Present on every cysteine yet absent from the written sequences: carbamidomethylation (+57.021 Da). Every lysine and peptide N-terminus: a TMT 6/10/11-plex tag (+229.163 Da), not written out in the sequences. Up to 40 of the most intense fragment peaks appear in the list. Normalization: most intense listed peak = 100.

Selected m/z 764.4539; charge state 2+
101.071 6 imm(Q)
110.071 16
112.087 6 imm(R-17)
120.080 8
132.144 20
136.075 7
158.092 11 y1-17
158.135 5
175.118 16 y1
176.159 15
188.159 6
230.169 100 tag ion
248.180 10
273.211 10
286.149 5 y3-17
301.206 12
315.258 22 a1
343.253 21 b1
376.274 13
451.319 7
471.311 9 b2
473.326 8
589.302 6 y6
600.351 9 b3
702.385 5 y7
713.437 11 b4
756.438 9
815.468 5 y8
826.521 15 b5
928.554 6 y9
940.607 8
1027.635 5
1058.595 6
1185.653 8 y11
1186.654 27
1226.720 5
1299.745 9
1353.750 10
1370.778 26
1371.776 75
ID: IQELLLSAQAGR
Confidence: 0.99
Formula: C64[13C]4H119N18[15N]O20 | Calculated mass: 1526.8983 Da | Mass error: -3.3 ppm | From protein: Arf-GAP domain-containing protein (NEMVEDRAFT_v1g241184, A7RWJ1) | Residues: 592-603 | Order taken from the database: S7-G11

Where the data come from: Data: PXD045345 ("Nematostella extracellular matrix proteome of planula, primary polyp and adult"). Derived from Nematostella vectensis. The study defines the extracellular matrix proteome (matrisome) of the sea anemone Nematostella vectensis and how it changes across life stages. Decellularized mesoglea from planula larvae (3 dpf), primary polyps (10 dpf) and adults was analysed in biological triplicates by TMT9plex quantitative proteomics with high pH fractionation. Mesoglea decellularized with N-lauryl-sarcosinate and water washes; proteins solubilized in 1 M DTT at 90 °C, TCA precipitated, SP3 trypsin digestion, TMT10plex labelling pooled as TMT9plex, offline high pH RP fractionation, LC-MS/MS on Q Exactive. Recorded for this sample: material: decellularized mesoglea (extracellular matrix). The protease here was trypsin. Tandem mass spectra were obtained on Q Exactive.